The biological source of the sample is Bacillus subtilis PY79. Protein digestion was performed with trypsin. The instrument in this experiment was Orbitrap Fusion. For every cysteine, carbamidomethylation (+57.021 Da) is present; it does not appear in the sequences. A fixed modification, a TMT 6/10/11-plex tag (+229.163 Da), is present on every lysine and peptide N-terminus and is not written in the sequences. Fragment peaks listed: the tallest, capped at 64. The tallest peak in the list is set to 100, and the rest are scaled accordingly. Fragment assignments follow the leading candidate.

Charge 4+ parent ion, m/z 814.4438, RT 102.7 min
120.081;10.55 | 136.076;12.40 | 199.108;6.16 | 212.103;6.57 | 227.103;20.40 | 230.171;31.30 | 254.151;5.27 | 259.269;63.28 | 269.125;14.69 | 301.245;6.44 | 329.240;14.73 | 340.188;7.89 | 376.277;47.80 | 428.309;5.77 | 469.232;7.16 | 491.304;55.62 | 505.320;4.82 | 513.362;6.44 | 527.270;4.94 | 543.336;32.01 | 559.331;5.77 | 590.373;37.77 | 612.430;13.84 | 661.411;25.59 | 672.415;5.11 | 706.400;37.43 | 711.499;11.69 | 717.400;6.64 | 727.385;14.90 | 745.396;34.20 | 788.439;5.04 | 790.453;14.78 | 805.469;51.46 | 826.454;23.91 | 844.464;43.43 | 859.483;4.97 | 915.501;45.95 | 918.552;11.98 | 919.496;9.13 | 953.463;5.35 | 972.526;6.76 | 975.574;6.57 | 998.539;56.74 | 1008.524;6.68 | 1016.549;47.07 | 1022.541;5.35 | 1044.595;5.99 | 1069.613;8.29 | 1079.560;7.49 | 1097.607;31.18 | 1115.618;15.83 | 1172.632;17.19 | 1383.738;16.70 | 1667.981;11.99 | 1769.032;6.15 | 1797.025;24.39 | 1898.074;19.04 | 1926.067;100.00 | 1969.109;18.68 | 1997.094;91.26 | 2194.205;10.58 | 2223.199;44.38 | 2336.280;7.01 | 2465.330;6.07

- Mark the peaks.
  376.28 (y1), 491.30 (y2), 590.37 (y3), 661.41 (y4), 790.45 (y5), 919.50 (y6), 329.24 (b1), 428.31 (b2), 543.34 (b3), 706.40 (b4), 805.47 (b5), 918.55 (b6), 975.57 (b7), 1667.98 (b11), 1797.03 (b12), 1926.07 (b13), 1997.09 (b14), 2223.20 (b16), 2336.28 (b17), 2465.33 (b18), 1044.60 (b8-H2O), 301.25 (a1), 1769.03 (a12), 1898.07 (a13), 1969.11 (a14), 199.11 (int PE-CO), 227.10 (int PE), 340.19 (int PEI), 469.23 (int PEIE), 717.40 (int TKEE), 120.08 (imm(F)), 136.08 (imm(Y)), 230.17 (tag ion)

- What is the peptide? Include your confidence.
  VVDYVLGSFTKEEAPEIEEAVDK [0.99]

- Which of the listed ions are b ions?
  b1, b2, b3, b4, b5, b6, b7, b11, b12, b13, b14, b16, b17 and b18.

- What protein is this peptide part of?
  Peptidyl-tRNA hydrolase (pth, P37470), residues 142 to 164.

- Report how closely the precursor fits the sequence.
  Calculated m/z: 814.4467; error: -3.6 ppm.

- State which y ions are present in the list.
  y1, y2, y3, y4, y5 and y6.